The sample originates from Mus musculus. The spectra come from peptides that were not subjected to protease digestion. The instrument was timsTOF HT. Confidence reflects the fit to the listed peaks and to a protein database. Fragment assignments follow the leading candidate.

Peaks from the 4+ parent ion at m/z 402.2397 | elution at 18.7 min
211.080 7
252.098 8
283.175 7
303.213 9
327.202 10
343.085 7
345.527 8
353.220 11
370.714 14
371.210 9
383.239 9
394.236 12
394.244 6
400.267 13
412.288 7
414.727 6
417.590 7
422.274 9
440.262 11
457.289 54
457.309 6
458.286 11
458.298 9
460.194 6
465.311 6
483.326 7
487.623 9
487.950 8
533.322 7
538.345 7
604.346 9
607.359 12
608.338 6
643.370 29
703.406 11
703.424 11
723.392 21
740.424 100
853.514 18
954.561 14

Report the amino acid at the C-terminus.
Arginine (R).

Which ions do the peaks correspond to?
303.213 (y2), 327.202 (internal PKT), 370.714 (y6(2+)), 383.239 (y3-NH3), 400.267 (y3), 417.590 (y11(3+)), 440.262 (y4-NH3), 457.289 (y4), 533.322 (y9-NH3(2+)), 643.370 (y5), 723.392 (y6-NH3), 740.424 (y6), 853.514 (y7), 954.561 (y8)

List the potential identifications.
- GAQVAPKTLPWGPKR [strong]

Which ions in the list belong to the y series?
y2, y3, y4, y5, y6, y7, y8 and y11.

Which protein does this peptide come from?
Vigilin (Hdlbp, Q8VDJ3), residues 1254 to 1268.

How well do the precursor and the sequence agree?
Error +9.1 ppm vs. calculated m/z 402.2361.